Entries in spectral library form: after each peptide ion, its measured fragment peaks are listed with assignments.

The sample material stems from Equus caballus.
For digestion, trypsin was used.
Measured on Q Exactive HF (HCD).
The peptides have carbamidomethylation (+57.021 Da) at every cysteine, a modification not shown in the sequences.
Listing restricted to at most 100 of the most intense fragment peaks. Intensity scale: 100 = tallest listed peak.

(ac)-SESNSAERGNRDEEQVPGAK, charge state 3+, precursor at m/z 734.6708
101.071 5 immonium Q
102.055 6 a1
110.071 5
113.071 5
127.051 3
129.102 58 y1-H2O
130.050 5 b1
130.086 20 y1-NH3
136.076 39
145.061 4
147.113 24 y1
155.082 9
159.076 5
175.119 15
200.139 5 y2-H2O
204.134 4
215.066 12
218.150 13 y2
226.119 16 int PGA
232.093 9
235.143 5
241.081 7 b2-H2O
242.077 30
244.129 4
260.088 28
275.171 9 y3
354.215 7 y4-H2O
372.224 80 y4
377.147 9
390.247 7
405.140 35
423.152 11
474.230 6
518.301 5
522.221 7
523.765 14
534.228 4
589.348 8
597.285 5
605.295 12
615.771 4 b11^2+
624.777 7
648.642 7 y18^3+
648.815 12
672.831 10
673.299 21
673.792 10
681.838 14
704.338 10
705.330 4
706.352 3
712.339 4
717.308 4
719.849 4 y13-NH3^2+
720.341 4
725.356 5
725.829 11
728.365 6 y13^2+
728.669 14 p-H2O^3+
737.318 4
737.812 11 b13^2+
775.406 21
788.334 3
802.333 26 b14^2+
803.381 6
819.887 4 y15-NH3^2+
852.363 14
857.341 3
857.852 5 b15-NH3^2+
863.401 4 y16-NH3^2+
866.361 71 b15^2+
890.432 15
891.420 3
893.384 7
901.897 82
907.382 6 b16-NH3^2+
915.895 57 b16^2+
920.929 3
929.433 4
930.432 6
931.459 7
947.454 100
963.940 4 y18-NH3^2+
964.429 5 b17^2+
972.453 5 y9
978.926 4
992.934 26 b18^2+
1006.438 4
1014.455 31
1019.940 4 b19-NH3^2+
1028.449 30 b19^2+
1037.459 11
1046.522 47
1056.494 4
1109.576 4
1113.526 4
1133.529 8
1193.552 4
1209.583 20
1234.564 14
Certainty: 0.99